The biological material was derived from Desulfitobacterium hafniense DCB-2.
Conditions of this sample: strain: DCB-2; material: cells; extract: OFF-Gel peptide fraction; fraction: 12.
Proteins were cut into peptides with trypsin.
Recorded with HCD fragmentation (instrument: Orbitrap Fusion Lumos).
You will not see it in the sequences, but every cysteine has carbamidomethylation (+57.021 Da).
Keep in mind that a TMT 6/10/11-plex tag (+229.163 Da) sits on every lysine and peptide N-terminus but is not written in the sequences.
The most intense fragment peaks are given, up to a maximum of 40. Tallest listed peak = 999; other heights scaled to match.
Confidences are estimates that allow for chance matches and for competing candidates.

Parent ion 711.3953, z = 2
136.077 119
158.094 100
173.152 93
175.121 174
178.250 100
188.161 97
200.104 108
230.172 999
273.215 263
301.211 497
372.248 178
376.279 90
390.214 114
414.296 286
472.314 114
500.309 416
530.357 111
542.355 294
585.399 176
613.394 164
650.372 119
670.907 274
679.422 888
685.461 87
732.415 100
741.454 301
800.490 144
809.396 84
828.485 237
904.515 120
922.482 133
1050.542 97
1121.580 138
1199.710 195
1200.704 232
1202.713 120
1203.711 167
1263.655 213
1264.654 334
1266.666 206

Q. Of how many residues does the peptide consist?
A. 11 amino acid residues.

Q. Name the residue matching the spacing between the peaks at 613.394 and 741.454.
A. Observed 128.060, residue mass 128.059, matched to glutamine (Q).

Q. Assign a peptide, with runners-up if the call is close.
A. AAQLQYQGTGR - 99%

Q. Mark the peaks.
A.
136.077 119 Imm-Y
158.094 100 y1-NH3
173.152 93 unassigned
175.121 174 y1
178.250 100 unassigned
188.161 97 unassigned
200.104 108 unassigned
230.172 999 tag ion
273.215 263 a1
301.211 497 b1
372.248 178 b2
376.279 90 unassigned
390.214 114 y4
414.296 286 unassigned
472.314 114 a3
500.309 416 b3
530.357 111 unassigned
542.355 294 unassigned
585.399 176 a4
613.394 164 b4
650.372 119 unassigned
670.907 274 unassigned
679.422 888 unassigned
685.461 87 unassigned
732.415 100 unassigned
741.454 301 b5
800.490 144 unassigned
809.396 84 y7
828.485 237 unassigned
904.515 120 b6
922.482 133 y8
1050.542 97 y9
1121.580 138 y10
1199.710 195 unassigned
1200.704 232 unassigned
1202.713 120 unassigned
1203.711 167 unassigned
1263.655 213 unassigned
1264.654 334 unassigned
1266.666 206 unassigned

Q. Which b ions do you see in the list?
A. b1, b2, b3, b4, b5 and b6.

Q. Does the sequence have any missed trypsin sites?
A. There are none.

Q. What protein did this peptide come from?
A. Small ribosomal subunit protein uS9 (rpsI, B8FW05), residues 2 to 12.

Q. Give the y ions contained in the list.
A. y1, y4, y7, y8, y9 and y10.